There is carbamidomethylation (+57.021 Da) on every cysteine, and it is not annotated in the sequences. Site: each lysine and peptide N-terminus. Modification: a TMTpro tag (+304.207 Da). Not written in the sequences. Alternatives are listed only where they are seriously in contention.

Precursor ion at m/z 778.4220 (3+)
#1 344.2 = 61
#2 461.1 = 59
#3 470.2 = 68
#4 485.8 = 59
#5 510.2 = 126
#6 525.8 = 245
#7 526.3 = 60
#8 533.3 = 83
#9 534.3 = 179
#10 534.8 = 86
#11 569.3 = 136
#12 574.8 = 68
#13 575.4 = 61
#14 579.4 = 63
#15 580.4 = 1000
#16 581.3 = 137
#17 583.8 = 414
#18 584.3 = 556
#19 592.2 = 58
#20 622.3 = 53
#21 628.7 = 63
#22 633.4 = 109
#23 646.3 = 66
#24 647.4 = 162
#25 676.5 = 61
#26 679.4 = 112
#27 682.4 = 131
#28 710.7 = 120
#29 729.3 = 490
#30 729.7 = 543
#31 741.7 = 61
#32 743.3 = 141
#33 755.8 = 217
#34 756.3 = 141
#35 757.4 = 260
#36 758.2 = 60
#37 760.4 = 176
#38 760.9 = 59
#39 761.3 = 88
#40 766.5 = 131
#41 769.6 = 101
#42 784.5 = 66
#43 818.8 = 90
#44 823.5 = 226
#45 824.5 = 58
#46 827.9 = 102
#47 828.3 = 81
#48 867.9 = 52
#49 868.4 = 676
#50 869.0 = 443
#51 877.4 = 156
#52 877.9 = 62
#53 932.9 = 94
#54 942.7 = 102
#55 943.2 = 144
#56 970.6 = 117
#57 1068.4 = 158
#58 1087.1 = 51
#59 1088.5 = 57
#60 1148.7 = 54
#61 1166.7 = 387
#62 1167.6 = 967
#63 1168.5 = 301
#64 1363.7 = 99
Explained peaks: y2 (580.4); y3 (679.4); y4 (766.5); y5 (823.5); y6 (970.6); y6^2 (485.8); y8 (1166.7); y8^2 (583.8); b6^2 (470.2); b7 (1068.4); b8 (1167.6); b10 (1363.7); b10^2 (682.4); b11^2 (755.8); b12^2 (784.5); b13^2 (827.9); b14^2 (877.4); y8-H2O (1148.7); b13-H2O^2 (818.8); b14-H2O^2 (868.4); y2 isotope (581.3); y5 isotope (824.5); b8 isotope (1168.5)
Peptide: VDFDGTEVPVFGSVKE
Confidence: good
Modified residues: only the fixed ones; Elemental formula: C94[13C]14H167N19[15N]4O33; Matched intensity: 50%; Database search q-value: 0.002; Taxon: Streptomyces formicae; Termini: one end was not made by the enzyme; Order not fixed by the main ion series: V1-T6, P9-V10, K15-E16

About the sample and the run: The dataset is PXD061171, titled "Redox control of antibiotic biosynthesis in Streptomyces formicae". Source organism: Streptomyces formicae. The sample: material: whole-cell biomass; medium: SFM agar; time: 5 days growth. Protease: trypsin. Instrument: Orbitrap Eclipse (fragmentation by CID). Expect fragment mass errors of up to 0.5 m/z.